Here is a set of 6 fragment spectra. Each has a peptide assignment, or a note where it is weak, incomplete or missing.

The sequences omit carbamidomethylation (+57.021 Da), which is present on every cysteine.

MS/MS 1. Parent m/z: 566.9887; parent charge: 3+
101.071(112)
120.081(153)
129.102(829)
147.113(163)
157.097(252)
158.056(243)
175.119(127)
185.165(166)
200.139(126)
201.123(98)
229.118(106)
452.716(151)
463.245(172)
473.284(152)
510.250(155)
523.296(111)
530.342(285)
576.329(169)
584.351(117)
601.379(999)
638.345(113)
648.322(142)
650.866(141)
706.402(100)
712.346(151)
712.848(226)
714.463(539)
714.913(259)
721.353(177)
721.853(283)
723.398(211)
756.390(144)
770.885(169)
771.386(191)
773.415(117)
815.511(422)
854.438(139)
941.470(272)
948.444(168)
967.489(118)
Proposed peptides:
1) (+42.01)-NIKLDEQTLANIRK selected as M+1	tentative
2) (+42.01)-N(+0.98)IKLDEQTLANIRK	doubtful
Assignments (best match): 147.113 y1 | 530.342 y4 | 601.379 y5 | 714.463 y6 | 815.511 y7 | 650.866 y11^2 | 714.913 y12^2 | 129.102 y1-H2O | 200.139 y3-NH3^2 | 584.351 y5-NH3 | 706.402 y12-NH3^2 | 101.071 imm(Q)

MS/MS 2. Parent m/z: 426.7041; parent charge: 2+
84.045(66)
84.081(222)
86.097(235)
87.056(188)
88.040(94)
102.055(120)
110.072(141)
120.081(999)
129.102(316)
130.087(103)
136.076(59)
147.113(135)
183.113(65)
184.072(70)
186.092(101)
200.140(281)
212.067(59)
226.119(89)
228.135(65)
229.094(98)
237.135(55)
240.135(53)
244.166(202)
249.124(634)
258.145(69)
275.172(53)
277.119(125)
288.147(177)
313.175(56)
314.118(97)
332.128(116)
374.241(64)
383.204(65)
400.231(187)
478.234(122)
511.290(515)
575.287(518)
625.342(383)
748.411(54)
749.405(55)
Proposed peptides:
1) FEPSM(+15.99)PK selected as M+1	confident
Assignments: 147.113 y1 | 244.166 y2 | 478.234 y4 | 575.287 y5 | 288.147 y5^2 | 277.119 b2 | 129.102 y1-H2O | 130.087 y1-NH3 | 511.290 y5-CH4SO | 249.124 a2 | 314.118 internal PSM(+15.99)-H2O | 332.128 internal PSM(+15.99) | 84.045 imm(E-H2O) | 84.081 imm(K-NH3) | 102.055 imm(E) | 120.081 imm(F)

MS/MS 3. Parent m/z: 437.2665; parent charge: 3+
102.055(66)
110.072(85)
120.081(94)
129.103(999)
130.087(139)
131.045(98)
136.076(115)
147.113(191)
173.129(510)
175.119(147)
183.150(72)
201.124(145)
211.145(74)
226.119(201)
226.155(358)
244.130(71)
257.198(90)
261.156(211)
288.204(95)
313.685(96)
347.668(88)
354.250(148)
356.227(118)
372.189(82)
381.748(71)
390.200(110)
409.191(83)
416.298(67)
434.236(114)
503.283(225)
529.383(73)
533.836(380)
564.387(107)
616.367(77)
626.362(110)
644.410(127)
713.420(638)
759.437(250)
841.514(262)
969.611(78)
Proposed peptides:
1) (+42.01)-SLPKKPIIENK selected as M+1	fairly confident
Assignments: 147.113 y1 | 261.156 y2 | 390.200 y3 | 503.283 y4 | 616.367 y5 | 713.420 y6 | 841.514 y7 | 969.611 y8 | 533.836 y9^2 | 356.227 y9^3 | 129.103 y1-H2O | 130.087 y1-NH3 | 244.130 y2-NH3 | 372.189 y3-H2O | 102.055 a1 | 354.250 internal PKK | 564.387 internal PKKPI

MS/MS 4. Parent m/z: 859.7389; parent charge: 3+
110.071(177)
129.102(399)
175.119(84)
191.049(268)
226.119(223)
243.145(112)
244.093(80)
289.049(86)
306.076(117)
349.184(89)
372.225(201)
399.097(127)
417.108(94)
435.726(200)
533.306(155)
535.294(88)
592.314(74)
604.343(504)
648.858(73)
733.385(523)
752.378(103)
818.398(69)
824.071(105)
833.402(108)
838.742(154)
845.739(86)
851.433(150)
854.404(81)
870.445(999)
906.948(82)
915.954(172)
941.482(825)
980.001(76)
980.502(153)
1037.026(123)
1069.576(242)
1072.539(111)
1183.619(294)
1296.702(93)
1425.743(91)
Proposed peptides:
1) (+42.01)-M(+15.99)DQANKEFEELNKAHEAALSSR selected as M+1	fairly confident
2) (+42.01)-M(+15.99)DQ(+0.98)ANKEFEELNKAHEAALSSR	doubtful
Assignments (best match): 175.119 y1 | 349.184 y3 | 533.306 y5 | 604.343 y6 | 733.385 y7 | 870.445 y8 | 435.726 y8^2 | 941.482 y9 | 1069.576 y10 | 535.294 y10^2 | 1183.619 y11 | 592.314 y11^2 | 1296.702 y12 | 648.858 y12^2 | 1425.743 y13 | 851.433 y15^2 | 915.954 y16^2 | 980.001 y17^2 | 1037.026 y18^2 | 1072.539 y19^2 | 906.948 y16-H2O^2 | 243.145 internal NK | 244.093 internal DQ | 110.071 imm(H) | 980.502 y17^2+i

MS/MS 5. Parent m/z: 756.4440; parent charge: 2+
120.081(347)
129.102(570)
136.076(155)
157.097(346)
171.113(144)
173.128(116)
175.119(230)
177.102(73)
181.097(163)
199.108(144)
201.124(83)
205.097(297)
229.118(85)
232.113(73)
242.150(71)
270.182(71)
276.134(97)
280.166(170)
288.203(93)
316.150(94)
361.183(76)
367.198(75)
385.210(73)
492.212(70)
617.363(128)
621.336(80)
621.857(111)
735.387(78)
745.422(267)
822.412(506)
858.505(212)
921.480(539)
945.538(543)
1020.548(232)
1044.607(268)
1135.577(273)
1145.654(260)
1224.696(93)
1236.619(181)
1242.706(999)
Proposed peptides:
1) (+42.01)-IIPTVSIQTVEIR selected as M+1	confident
Assignments: 175.119 y1 | 288.203 y2 | 617.363 y5 | 745.422 y6 | 858.505 y7 | 945.538 y8 | 1044.607 y9 | 1145.654 y10 | 1242.706 y11 | 621.857 y11^2 | 1224.696 y11-H2O | 385.210 internal PTVS

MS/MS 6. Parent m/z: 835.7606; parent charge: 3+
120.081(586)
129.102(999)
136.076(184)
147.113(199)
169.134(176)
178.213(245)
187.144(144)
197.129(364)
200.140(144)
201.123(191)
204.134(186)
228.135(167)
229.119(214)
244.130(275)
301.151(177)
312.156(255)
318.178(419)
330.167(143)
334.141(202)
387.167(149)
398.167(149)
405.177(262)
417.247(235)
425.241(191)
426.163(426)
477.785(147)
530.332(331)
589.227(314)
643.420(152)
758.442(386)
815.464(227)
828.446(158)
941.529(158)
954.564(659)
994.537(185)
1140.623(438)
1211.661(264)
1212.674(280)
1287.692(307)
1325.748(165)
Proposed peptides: not identified

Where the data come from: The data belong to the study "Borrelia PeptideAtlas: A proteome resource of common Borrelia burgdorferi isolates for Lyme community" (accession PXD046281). Sample from Borreliella burgdorferi. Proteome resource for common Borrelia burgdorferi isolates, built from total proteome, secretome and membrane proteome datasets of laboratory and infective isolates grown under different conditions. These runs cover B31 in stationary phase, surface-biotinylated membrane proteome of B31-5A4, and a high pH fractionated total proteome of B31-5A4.